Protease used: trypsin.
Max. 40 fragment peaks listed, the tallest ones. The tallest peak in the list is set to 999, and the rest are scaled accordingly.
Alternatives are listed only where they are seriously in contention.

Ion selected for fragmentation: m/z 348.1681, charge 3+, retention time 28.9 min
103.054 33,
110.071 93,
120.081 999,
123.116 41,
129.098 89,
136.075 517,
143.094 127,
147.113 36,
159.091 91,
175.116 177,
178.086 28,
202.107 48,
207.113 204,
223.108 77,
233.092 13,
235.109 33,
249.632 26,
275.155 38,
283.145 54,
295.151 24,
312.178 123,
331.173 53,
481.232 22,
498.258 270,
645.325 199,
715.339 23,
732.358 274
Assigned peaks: 312.18 y2 +HR; 498.26 y3 +W; 249.63 y3^2; 645.33 y4 +F; 732.36 y5 +S; 295.15 y2-NH3; 481.23 y3-NH3; 283.15 a2; 207.11 int SF-CO; 235.11 int SF; 110.07 imm H; 120.08 imm F; 136.08 imm Y; 159.09 imm W
Leading candidate: FYSFWHR
Confidence in the match: almost certain
Other contenders: none close
Modifications: none
Monoisotopic mass: 1041.4821 Da
Share of listed intensity explained: 79%
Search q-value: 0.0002
Neutral mass: 1041.482 Da
Residues whose order the peaks leave open: F1-Y2, H6-R7